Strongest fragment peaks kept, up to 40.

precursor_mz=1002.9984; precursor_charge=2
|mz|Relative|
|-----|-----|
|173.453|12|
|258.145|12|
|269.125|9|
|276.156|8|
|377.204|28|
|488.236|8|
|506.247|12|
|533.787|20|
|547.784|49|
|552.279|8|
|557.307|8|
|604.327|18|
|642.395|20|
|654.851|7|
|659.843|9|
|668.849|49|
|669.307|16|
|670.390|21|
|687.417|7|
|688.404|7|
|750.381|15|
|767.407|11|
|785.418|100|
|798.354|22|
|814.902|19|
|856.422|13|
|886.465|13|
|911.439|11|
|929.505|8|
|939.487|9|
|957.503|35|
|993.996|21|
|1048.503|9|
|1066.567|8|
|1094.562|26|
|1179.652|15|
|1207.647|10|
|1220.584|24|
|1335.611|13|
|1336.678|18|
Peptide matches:
* ERGITIN(+0.98)TAHIEYETEK - 99%
PTMs: deamidation on N7; Formula: C86H137N23O32; Error: +1.1 ppm; Cleavages seen: 11 of 16; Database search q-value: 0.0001; Observed mass: 2003.982 Da; Order not fixed by the main ion series: E1-T5, E16-K17
Ions assigned: 276.156 (y2); 377.204 (y3); 506.247 (y4); 669.307 (y5); 798.354 (y6); 911.439 (y7); 1048.503 (y8); 1220.584 (y10); 1335.611 (y11); 557.307 (b5); 670.390 (b6); 785.418 (b7); 886.465 (b8); 957.503 (b9); 1094.562 (b10); 547.784 (b10^2); 1207.647 (b11); 604.327 (b11^2); 1336.678 (b12); 668.849 (b12^2); 750.381 (b13^2); 814.902 (b14^2); 258.145 (y2-H2O); 488.236 (y4-H2O); 269.125 (b2-NH3); 767.407 (b7-H2O); 939.487 (b9-H2O); 659.843 (b12-H2O^2); 856.422 (b15-H2O^2); 642.395 (a6); 929.505 (a9); 1066.567 (a10); 1179.652 (a11); 993.996 (precursor-H2O^2)

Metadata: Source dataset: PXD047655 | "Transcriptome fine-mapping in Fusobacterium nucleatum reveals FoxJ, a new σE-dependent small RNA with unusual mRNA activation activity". The analysed material came from Fusobacterium nucleatum subsp. nucleatum ATCC 23726. The sample: strain: ATCC 23726; material: cells; genome: NZ_CP028109.1. Proteins were proteolysed with trypsin. Precursors were fragmented using HCD; instrument: Orbitrap Fusion.